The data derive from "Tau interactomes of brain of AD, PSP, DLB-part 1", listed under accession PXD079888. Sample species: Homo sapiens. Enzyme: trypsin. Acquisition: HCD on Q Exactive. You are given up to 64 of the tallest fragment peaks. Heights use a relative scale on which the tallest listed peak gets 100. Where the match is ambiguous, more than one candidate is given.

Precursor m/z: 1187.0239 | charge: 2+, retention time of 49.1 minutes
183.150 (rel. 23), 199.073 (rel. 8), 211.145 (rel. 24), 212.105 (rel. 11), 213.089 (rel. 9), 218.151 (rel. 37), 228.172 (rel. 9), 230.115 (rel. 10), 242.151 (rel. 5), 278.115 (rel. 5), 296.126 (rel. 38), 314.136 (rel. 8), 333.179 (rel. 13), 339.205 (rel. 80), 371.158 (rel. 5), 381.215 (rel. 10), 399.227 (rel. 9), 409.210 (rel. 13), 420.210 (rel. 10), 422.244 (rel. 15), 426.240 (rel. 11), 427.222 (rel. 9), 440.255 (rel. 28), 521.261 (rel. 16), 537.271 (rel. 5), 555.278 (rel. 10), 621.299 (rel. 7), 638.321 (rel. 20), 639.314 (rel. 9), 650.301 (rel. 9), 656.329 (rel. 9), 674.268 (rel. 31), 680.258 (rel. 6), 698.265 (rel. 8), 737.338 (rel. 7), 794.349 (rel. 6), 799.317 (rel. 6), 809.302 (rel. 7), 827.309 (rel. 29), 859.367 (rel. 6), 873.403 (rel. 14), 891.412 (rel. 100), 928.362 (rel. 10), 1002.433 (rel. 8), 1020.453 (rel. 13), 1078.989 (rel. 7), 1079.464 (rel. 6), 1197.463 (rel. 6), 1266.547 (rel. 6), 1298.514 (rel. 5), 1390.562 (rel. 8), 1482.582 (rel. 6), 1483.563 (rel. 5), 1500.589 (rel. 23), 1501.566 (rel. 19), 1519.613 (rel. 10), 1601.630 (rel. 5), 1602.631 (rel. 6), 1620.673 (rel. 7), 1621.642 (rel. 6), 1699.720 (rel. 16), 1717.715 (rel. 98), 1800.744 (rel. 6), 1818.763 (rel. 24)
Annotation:
183.150  int. PL-CO
199.073  b(2)-H2O
211.145  int. PL
212.105  int. QT-H2O
218.151  y(2)
230.115  int. QT
242.151  int. LQ
296.126  b(3)-H2O
314.136  b(3)
333.179  y(3)
339.205  int. PLQ
371.158  int. EPGS
399.227  a(4)
409.210  b(4)-H2O
420.210  y(4)
426.240  int. SPLQ
427.222  b(4)
440.255  int. PLQT
521.261  y(5)
537.271  b(5)-H2O
555.278  b(5)
638.321  b(6)-H2O
650.301  y(6)
656.329  b(6)
737.338  y(7)
794.349  y(8)
859.367  y(17)++
873.403  y(9)-H2O
891.412  y(9)
1002.433  y(10)-H2O
1020.453  y(10)
1078.989  y(21)++
1390.562  y(14)
1519.613  y(15)
1602.631  y(16)-H2O
1620.673  y(16)
1699.720  y(17)-H2O
1717.715  y(17)
1800.744  y(18)-H2O
1818.763  y(18)
Peptide candidates:
- ESPLQTPTED[-18.0106]GSEEPGSETSDAK 0.65
- ESPLQTPTEDGS[-18.0106]EEPGSETSDAK 0.20
- ESPLQTPTEDGSE[-18.0106]EPGSETSDAK 0.05
Protein: Microtubule-associated protein tau (MAPT, P10636)
Measured neutral mass: 2372.033 Da